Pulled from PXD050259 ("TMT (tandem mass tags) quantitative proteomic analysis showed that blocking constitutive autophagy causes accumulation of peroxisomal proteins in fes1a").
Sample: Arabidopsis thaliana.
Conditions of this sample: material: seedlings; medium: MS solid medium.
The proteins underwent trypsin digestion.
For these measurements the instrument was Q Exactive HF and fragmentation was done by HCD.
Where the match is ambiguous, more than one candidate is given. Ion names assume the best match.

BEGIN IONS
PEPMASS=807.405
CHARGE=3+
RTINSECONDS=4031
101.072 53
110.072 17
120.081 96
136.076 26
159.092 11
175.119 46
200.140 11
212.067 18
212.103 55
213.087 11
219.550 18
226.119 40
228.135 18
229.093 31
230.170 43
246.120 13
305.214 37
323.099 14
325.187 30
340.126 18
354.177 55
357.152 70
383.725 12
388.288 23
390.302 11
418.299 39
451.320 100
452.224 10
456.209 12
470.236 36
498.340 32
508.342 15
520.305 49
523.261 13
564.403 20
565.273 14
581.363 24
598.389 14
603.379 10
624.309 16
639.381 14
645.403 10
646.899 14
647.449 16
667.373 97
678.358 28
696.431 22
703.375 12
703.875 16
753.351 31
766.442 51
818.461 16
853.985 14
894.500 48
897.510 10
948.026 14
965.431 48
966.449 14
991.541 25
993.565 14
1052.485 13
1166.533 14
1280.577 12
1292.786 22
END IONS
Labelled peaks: 175.119 (y1+ +R) | 452.224 (y3+ +YN) | 523.261 (y4+ +A) | 624.309 (y5+ +T) | 753.351 (y6+ +E) | 965.431 (y8+ +PD) | 520.305 (b2+ +[+304.2071]-SQ) | 667.373 (b3+ +F) | 766.442 (b4+ +V) | 894.500 (b5+ +Q) | 993.565 (b6+ +V) | 639.381 (a3+) | 101.072 (Q immonium) | 120.081 (F immonium) | 136.076 (Y immonium) | 305.214 (whole tag)
Possible identities: {"[+304.2071]-SQFVQVFNNSPDETAYNR": "90%"}
Modified residues: a TMTpro tag on the N-terminus
Bond coverage: 11 of 17
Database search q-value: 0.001
Residues the ladder does not order: S1-Q2, F7-S10, P11-D12, Y16-N17